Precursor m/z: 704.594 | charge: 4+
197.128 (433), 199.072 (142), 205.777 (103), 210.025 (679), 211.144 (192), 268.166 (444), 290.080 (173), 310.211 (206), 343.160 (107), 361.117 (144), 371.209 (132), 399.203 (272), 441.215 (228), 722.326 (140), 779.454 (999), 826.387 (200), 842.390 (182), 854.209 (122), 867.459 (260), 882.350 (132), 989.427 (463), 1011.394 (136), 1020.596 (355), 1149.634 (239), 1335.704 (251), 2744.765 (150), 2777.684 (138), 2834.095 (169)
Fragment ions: [(441.215, "y3 +HER"), (779.454, "y6 +PLK"), (1020.596, "y9 +GAI"), (1149.634, "y10 +E"), (1335.704, "y11 +W"), (867.459, "y15 2+"), (722.326, "b7"), (882.350, "b8 +C[Carbamidomethyl]"), (1011.394, "b9 +E"), (361.117, "internal AC[Carbamidomethyl]E"), (399.203, "internal PVAM")]
Putative IDs: {"IASYTDAC[Carbamidomethyl]EAPVAMWEGAIPLKHER": "fairly confident"}
PTMs: carbamidomethylation on C8
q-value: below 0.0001

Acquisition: The study's record names Leishmania tarentolae and Trypanosoma cruzi cruzi. The proteins were cleaved with trypsin. Instrument used: Q Exactive.